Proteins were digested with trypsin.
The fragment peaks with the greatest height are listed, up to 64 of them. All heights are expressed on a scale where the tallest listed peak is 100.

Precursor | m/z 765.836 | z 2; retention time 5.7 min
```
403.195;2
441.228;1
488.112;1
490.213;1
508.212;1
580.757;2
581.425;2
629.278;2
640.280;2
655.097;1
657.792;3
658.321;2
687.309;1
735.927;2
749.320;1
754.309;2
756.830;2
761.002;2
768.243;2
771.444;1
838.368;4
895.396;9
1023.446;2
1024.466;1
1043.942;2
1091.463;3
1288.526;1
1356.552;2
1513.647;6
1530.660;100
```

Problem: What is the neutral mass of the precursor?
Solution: The calculation (m/z − 1.00728) × 2 returns 1529.657 Da.

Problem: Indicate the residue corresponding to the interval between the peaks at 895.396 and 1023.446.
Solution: Here the gap is 128.050, a match for glutamine (Q) with its residue mass of 128.059.

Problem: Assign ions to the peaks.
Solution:
y3 441.23
y7 838.37
y8 895.40
y9 1023.45
y10++ 580.76
y11++ 629.28
y12++ 657.79
b5 508.21
b13 1356.55
b5-H2O 490.21
precursor-H2O++ 756.83
precursor 1530.66

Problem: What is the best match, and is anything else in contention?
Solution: SEGPHQGPGQDHER
Reliability: 99%

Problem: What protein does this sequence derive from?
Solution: Protamine-2 (Prm2, P07978), residues 10 to 23.

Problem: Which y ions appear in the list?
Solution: y3, y7, y8, y9, y10, y11 and y12.

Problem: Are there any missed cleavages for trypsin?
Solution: No, none.

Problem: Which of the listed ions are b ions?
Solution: b5 and b13.